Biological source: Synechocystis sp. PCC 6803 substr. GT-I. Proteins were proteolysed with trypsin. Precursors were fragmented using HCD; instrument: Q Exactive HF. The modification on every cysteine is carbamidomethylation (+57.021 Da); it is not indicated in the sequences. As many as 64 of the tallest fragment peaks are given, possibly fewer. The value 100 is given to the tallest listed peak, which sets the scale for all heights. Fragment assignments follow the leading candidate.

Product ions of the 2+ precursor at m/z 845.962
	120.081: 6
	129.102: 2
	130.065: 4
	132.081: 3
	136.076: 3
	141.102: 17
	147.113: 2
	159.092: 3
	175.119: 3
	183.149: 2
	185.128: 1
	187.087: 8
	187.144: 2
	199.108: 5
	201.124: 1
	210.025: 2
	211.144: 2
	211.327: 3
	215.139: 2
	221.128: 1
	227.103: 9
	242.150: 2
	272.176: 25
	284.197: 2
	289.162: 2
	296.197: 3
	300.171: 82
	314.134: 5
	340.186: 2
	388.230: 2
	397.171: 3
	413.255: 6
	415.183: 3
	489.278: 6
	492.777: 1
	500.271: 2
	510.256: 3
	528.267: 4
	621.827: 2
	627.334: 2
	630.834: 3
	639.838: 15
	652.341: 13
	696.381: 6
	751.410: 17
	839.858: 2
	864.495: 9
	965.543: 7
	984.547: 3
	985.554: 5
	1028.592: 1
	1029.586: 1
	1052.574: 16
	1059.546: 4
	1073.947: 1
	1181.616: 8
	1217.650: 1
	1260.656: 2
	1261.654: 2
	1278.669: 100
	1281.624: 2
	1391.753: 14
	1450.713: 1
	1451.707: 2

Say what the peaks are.
175.119 is y1, 289.162 is y2, 388.230 is y3, 489.278 is y4, 652.341 is y5, 751.410 is y6, 864.495 is y7, 965.543 is y8, 1052.574 is y9, 1181.616 is y10, 1278.669 is y11, 639.838 is y11 2+, 1391.753 is y12, 696.381 is y12 2+, 300.171 is b2, 413.255 is b3, 1260.656 is y11-H2O, 1261.654 is y11-NH3, 630.834 is y11-H2O 2+, 272.176 is a2, 183.149 is internal-LP-CO, 187.144 is internal-TI-CO, 199.108 is internal-PE-CO, 201.124 is internal-TV, 211.144 is internal-LP, 215.139 is internal-TI, 227.103 is internal-PE, 314.134 is internal-PES, 340.186 is internal-LPE, 415.183 is internal-PEST, 528.267 is internal-PESTI, 627.334 is internal-PESTIV, 136.076 is imm Y, 159.092 is imm W

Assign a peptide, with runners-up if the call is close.
LWLPESTIVYTVNR [99%]

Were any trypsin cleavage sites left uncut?
None were missed.

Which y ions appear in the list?
y1, y2, y3, y4, y5, y6, y7, y8, y9, y10, y11 and y12.

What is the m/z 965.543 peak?
Peak at m/z 965.543, assigned y8: the last 8 residues (TIVYTVNR), charge 1+.